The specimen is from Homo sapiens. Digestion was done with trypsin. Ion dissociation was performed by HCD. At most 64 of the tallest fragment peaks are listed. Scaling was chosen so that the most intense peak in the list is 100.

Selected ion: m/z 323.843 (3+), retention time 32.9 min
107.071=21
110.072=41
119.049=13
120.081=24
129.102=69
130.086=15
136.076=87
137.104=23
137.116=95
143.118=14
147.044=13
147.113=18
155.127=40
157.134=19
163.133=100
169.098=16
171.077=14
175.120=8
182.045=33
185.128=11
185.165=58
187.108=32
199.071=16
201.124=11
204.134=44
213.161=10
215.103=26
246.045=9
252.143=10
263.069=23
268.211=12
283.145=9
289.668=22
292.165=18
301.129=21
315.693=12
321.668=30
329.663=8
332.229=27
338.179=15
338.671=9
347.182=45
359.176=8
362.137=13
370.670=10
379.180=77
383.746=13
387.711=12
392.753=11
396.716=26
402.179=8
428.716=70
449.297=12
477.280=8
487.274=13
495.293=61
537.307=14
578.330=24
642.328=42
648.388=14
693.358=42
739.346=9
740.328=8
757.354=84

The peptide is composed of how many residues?
Length: 8 residues.

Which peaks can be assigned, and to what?
- y1-18, 129.102
- y1-17, 130.086
- imm. Y, 136.076
- y1, 147.113
- a2, 185.165
- y2-17, 187.108
- y2, 204.134
- b2, 213.161
- y5-64^2+, 289.668
- y5^2+, 321.668
- y3, 332.229
- y6-64^2+, 347.182
- internal VDM(ox), 362.137
- y6-17^2+, 370.670
- y6^2+, 379.180
- y7-64^2+, 396.716
- y7^2+, 428.716
- y4-18, 477.280
- y4, 495.293
- y5-64, 578.330
- y5, 642.328
- y6-64, 693.358
- y6-18, 739.346
- y6-17, 740.328
- y6, 757.354

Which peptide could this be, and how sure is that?
IVDM(ox)YKGK [0.99]